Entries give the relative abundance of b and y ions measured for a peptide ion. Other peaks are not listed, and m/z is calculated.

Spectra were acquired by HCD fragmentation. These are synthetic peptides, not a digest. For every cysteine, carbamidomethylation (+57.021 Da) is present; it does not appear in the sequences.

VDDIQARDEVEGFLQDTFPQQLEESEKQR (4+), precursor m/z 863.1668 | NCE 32
<peaks>
> 1734.83 / 0.010 (y14)
> 1619.80 / 0.010 (y13)
> 1587.76 / 0.050 (b14)
> 1560.77 / 0.020 (y26(2+))
> 1518.75 / 0.030 (y12)
> 1474.68 / 0.130 (b13)
> 1371.69 / 0.410 (y11)
> 1327.61 / 0.180 (b12)
> 1274.63 / 0.040 (y10)
> 1270.59 / 0.110 (b11)
> 1155.06 / 0.030 (y19(2+))
> 1146.57 / 0.140 (y9)
> 1141.55 / 0.120 (b10)
> 1090.53 / 0.060 (y18(2+))
> 1079.19 / 0.010 (y27(3+))
> 1062.02 / 0.020 (y17(2+))
> 1042.48 / 0.220 (b9)
> 1018.52 / 0.160 (y8)
> 1003.15 / 0.020 (y25(3+))
> 988.49 / 0.110 (y16(2+))
> 960.47 / 0.020 (y24(3+))
> 931.95 / 0.240 (y15(2+))
> 913.44 / 0.030 (b8)
> 905.43 / 0.180 (y7)
> 867.92 / 0.290 (y14(2+))
> 810.40 / 0.170 (y13(2+))
> 798.41 / 0.030 (b7)
> 776.39 / 0.130 (y6)
> 759.88 / 0.250 (y12(2+))
> 737.84 / 0.030 (b13(2+))
> 686.35 / 1.000 (y11(2+))
> 664.31 / 0.100 (b12(2+))
> 647.35 / 0.120 (y5)
> 642.31 / 0.020 (b6)
> 637.82 / 0.040 (y10(2+))
> 635.80 / 0.020 (b11(2+))
> 573.79 / 0.030 (y9(2+))
> 571.27 / 0.060 (b5)
> 560.32 / 0.020 (y4)
> 521.74 / 0.060 (b9(2+))
> 457.90 / 0.020 (y11(3+))
> 443.21 / 0.030 (b4)
> 431.27 / 0.080 (y3)
> 330.13 / 0.210 (b3)
> 303.18 / 0.050 (y2)
> 215.10 / 0.080 (b2)
> 175.12 / 0.050 (y1)
</peaks>

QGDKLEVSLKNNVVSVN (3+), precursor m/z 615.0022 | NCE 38
<peaks>
> 970.52 / 0.100 (b9)
> 857.44 / 0.050 (b8)
> 770.40 / 0.070 (b7)
> 713.39 / 0.050 (b13(2+))
> 671.34 / 0.070 (b6)
> 663.85 / 0.070 (b12(2+))
> 606.83 / 0.020 (b11(2+))
> 542.29 / 0.040 (b5)
> 429.21 / 0.040 (b4)
> 418.23 / 0.020 (y4)
> 319.16 / 0.040 (y3)
> 301.11 / 0.050 (b3)
> 232.13 / 0.140 (y2)
> 186.09 / 0.030 (b2)
> 133.06 / 1.000 (y1)
</peaks>

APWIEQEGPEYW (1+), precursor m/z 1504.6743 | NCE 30
<peaks>
> 1433.64 / 0.040 (y11)
> 1137.52 / 0.140 (b10)
> 911.43 / 0.250 (b8)
> 908.38 / 0.100 (y7)
> 854.40 / 0.410 (b7)
> 780.32 / 0.080 (y6)
> 725.36 / 0.330 (b6)
> 651.28 / 0.240 (y5)
> 597.30 / 0.450 (b5)
> 594.26 / 0.270 (y4)
> 468.26 / 0.430 (b4)
> 368.16 / 0.320 (y2)
> 355.18 / 1.000 (b3)
> 205.10 / 0.060 (y1)
> 169.10 / 0.160 (b2)
</peaks>

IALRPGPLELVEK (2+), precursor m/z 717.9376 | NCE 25
<peaks>
> 1288.76 / 0.680 (b12)
> 1159.72 / 1.000 (b11)
> 1137.66 / 0.070 (y10)
> 1060.65 / 0.550 (b10)
> 981.56 / 0.370 (y9)
> 947.57 / 0.710 (b9)
> 818.52 / 0.080 (b8)
> 661.40 / 0.100 (y12(2+))
> 644.88 / 0.250 (b12(2+))
> 625.88 / 0.080 (y11(2+))
> 617.35 / 0.040 (y5)
> 580.36 / 0.320 (b11(2+))
> 569.33 / 0.040 (y10(2+))
> 530.83 / 0.730 (b10(2+))
> 488.31 / 0.370 (y4)
> 474.29 / 0.570 (b9(2+))
> 454.31 / 0.460 (b4)
> 375.22 / 0.370 (y3)
> 298.21 / 0.040 (b3)
> 276.16 / 0.940 (y2)
> 185.13 / 0.110 (b2)
> 147.11 / 0.600 (y1)
</peaks>

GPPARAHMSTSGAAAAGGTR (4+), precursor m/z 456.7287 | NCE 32
<peaks>
> 818.41 / 0.060 (b8)
> 751.37 / 0.010 (y16(2+))
> 687.37 / 0.050 (b7)
> 682.33 / 0.140 (b15(2+))
> 646.81 / 0.480 (b14(2+))
> 637.80 / 0.050 (y14(2+))
> 611.29 / 0.840 (b13(2+))
> 603.32 / 0.070 (y7)
> 575.77 / 0.350 (b12(2+))
> 547.26 / 0.060 (b11(2+))
> 532.28 / 0.260 (y6)
> 503.75 / 0.020 (y12(2+))
> 501.25 / 0.020 (y16(3+))
> 461.25 / 0.700 (y5)
> 453.22 / 0.040 (b9(2+))
> 409.71 / 0.040 (y10(2+))
> 390.21 / 1.000 (y4)
> 333.19 / 0.150 (y3)
> 276.17 / 0.280 (y2)
> 266.65 / 0.020 (y6(2+))
> 231.13 / 0.070 (y5(2+))
> 175.12 / 0.160 (y1)
> 155.08 / 0.070 (b2)
</peaks>

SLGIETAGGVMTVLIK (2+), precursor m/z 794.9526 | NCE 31
<peaks>
> 1388.78 / 0.140 (y14)
> 1331.76 / 0.040 (y13)
> 1218.68 / 0.770 (y12)
> 1089.63 / 0.700 (y11)
> 988.59 / 0.530 (y10)
> 917.55 / 0.920 (y9)
> 885.47 / 0.030 (b10)
> 860.53 / 0.220 (y8)
> 803.51 / 0.070 (y7)
> 704.44 / 0.210 (y6)
> 672.36 / 0.030 (b7)
> 601.32 / 0.060 (b6)
> 573.40 / 0.110 (y5)
> 500.27 / 0.120 (b5)
> 472.35 / 0.100 (y4)
> 373.28 / 0.220 (y3)
> 371.23 / 0.210 (b4)
> 260.20 / 0.120 (y2)
> 258.14 / 1.000 (b3)
> 201.12 / 0.340 (b2)
> 147.11 / 0.160 (y1)
</peaks>

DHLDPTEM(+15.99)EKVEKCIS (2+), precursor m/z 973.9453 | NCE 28
<peaks>
> 1466.69 / 0.140 (y12)
> 1084.43 / 0.030 (b9)
> 992.51 / 0.020 (y8)
> 921.42 / 0.490 (b15(2+))
> 916.43 / 0.240 (y15(2+))
> 864.88 / 0.200 (b14(2+))
> 863.47 / 0.040 (y7)
> 847.90 / 0.100 (y14(2+))
> 808.35 / 0.070 (b7)
> 791.36 / 0.040 (y13(2+))
> 784.87 / 0.130 (b13(2+))
> 735.37 / 0.050 (y6)
> 733.85 / 0.080 (y12(2+))
> 720.82 / 0.050 (b12(2+))
> 636.30 / 0.090 (y5)
> 507.26 / 0.130 (y4)
> 481.20 / 1.000 (b4)
> 379.16 / 0.090 (y3)
> 366.18 / 0.470 (b3)
> 253.09 / 0.640 (b2)
</peaks>

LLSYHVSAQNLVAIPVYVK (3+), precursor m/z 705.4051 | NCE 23
<peaks>
> 1226.65 / 0.120 (b11)
> 1115.68 / 0.030 (y10)
> 1113.57 / 0.220 (b10)
> 999.53 / 0.110 (b9)
> 944.52 / 0.060 (y17(2+))
> 888.56 / 0.670 (y8)
> 871.47 / 0.030 (b8)
> 800.43 / 0.020 (b7)
> 789.49 / 1.000 (y7)
> 755.42 / 0.020 (b14(2+))
> 718.45 / 0.220 (y6)
> 713.40 / 0.030 (b6)
> 698.88 / 0.130 (b13(2+))
> 663.36 / 0.190 (b12(2+))
> 614.33 / 0.350 (b5)
> 613.83 / 0.610 (b11(2+))
> 605.37 / 0.350 (y5)
> 557.29 / 0.620 (b10(2+))
> 500.27 / 0.050 (b9(2+))
> 444.78 / 0.030 (y8(2+))
> 409.24 / 0.020 (y3)
> 359.73 / 0.020 (y6(2+))
> 303.19 / 0.010 (y5(2+))
> 227.18 / 0.060 (b2)
> 147.11 / 0.020 (y1)
</peaks>

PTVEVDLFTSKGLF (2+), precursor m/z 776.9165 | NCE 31
<peaks>
> 1455.77 / 0.120 (y13)
> 1354.73 / 0.290 (y12)
> 1274.66 / 0.080 (b12)
> 1255.66 / 0.280 (y11)
> 1126.61 / 0.340 (y10)
> 1089.55 / 0.040 (b10)
> 1027.55 / 0.530 (y9)
> 1002.51 / 0.080 (b9)
> 912.52 / 0.260 (y8)
> 901.47 / 0.100 (b8)
> 799.43 / 0.410 (y7)
> 754.40 / 0.200 (b7)
> 694.38 / 0.110 (b13(2+))
> 652.37 / 0.430 (y6)
> 641.31 / 0.470 (b6)
> 637.83 / 0.440 (b12(2+))
> 609.32 / 0.030 (b11(2+))
> 551.32 / 0.310 (y5)
> 526.29 / 0.370 (b5)
> 464.29 / 0.300 (y4)
> 427.22 / 1.000 (b4)
> 298.18 / 0.340 (b3)
> 279.17 / 0.030 (y2)
> 199.11 / 0.830 (b2)
> 166.09 / 0.210 (y1)
</peaks>